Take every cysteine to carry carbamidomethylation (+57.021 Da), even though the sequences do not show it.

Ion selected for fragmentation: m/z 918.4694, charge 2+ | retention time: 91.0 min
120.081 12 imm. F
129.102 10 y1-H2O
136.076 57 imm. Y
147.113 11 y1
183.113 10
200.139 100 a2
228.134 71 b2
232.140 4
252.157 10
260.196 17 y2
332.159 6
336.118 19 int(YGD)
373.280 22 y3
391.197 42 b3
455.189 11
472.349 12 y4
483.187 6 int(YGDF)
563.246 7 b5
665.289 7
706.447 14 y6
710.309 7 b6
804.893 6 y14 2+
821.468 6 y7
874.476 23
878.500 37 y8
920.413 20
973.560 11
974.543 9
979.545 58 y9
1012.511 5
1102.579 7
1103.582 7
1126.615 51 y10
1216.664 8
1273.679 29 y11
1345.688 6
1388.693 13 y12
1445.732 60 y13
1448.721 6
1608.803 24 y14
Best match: NLYGDFFTGDAYVILK (prob. 0.99)
Formula: C88H126N18O25
Matched intensity: 82%
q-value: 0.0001
Measured neutral mass: 1834.924 Da
Termini: one end was not made by the enzyme
Order taken from the database: N1-L2, A11-Y12

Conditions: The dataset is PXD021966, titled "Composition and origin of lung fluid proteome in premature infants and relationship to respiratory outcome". Source species: Homo sapiens. The sample: material: tracheal aspirate; clinical group: intubated premature infant with lung injury. Proteolysis was carried out with trypsin. Instrument: Q Exactive (fragmentation by HCD).